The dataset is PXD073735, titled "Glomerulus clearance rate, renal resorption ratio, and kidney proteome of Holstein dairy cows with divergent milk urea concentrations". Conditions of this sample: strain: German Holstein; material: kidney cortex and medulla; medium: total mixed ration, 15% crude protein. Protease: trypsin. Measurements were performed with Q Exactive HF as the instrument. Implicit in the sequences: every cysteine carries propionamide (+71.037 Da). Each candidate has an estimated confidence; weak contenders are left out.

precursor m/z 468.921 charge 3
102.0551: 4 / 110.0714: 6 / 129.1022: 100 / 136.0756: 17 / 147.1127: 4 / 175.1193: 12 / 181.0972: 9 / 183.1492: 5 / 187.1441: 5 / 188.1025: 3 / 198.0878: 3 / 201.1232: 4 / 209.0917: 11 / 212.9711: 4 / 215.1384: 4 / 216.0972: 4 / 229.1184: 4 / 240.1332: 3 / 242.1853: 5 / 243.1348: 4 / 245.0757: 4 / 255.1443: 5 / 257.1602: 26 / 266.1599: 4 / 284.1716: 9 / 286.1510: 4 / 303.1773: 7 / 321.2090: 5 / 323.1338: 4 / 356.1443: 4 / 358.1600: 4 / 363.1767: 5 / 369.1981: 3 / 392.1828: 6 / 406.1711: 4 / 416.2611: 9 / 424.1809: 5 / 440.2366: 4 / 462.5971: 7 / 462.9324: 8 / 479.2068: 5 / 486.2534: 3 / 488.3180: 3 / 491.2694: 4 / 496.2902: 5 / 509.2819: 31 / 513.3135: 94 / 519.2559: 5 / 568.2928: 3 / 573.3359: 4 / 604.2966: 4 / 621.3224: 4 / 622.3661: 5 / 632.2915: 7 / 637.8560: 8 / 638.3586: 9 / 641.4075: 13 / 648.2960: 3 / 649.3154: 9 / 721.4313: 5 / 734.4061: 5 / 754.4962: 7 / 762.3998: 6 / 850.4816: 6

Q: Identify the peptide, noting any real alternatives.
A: EPNTIEVLPQHK
Estimated probability: 0.99

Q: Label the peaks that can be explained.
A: y1 at 147.1127, y2 at 284.1716, y4 at 509.2819, y4++ at 255.1443, y5 at 622.3661, y6 at 721.4313, y7 at 850.4816, y11++ at 638.3586, y1-H2O at 129.1022, y2-H2O at 266.1599, y4-H2O at 491.2694, y5-NH3++ at 303.1773, b2-H2O at 209.0917, b3-H2O at 323.1338, b4-H2O at 424.1809, a1 at 102.0551, H immonium at 110.0714
Probably co-isolated: KEDLYLKPIQR, 3+, precursor 468.27. Ions: y1 at 175.1193, y3 at 416.2611, b4 at 486.2534, y4 at 513.3135, y5 at 641.4075, b5 at 649.3154, y6 at 754.4962, b6 at 762.3998